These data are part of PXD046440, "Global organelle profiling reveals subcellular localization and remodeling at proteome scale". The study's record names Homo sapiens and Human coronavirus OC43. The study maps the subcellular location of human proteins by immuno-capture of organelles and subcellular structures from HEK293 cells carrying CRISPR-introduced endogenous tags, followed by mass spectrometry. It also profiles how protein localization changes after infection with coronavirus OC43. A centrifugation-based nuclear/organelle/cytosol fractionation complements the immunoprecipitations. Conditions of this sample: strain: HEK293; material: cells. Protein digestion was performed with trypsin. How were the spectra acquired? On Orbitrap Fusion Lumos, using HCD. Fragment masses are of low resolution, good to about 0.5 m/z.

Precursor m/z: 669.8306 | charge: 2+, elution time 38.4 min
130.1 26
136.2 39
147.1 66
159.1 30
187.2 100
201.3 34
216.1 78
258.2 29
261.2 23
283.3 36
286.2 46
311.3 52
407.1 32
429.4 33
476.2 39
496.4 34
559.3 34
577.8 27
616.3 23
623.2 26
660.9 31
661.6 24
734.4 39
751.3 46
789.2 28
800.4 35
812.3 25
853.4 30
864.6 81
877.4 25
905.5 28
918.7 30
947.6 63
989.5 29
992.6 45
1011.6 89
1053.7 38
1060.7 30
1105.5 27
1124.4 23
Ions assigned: 187.2: b_2 | 147.1: y_1 | 286.2: b_3 | 1053.7: y_9 | 559.3: y_5-18 | 407.1: y_3 | 660.9: precursor-18^2 | 853.4: y_7 | 159.1: a_2 | 258.2: a_3 | 130.1: y_1-17
Best match: GEVAEEFGIIM[+15.9949]K (0.98)
Modified residues: oxidation on M11 | Calculated mass: 1337.6537 Da | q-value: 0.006 | Protein: Ubiquitin carboxyl-terminal hydrolase 8 (USP8, P40818) | Observed mass: 1337.647 Da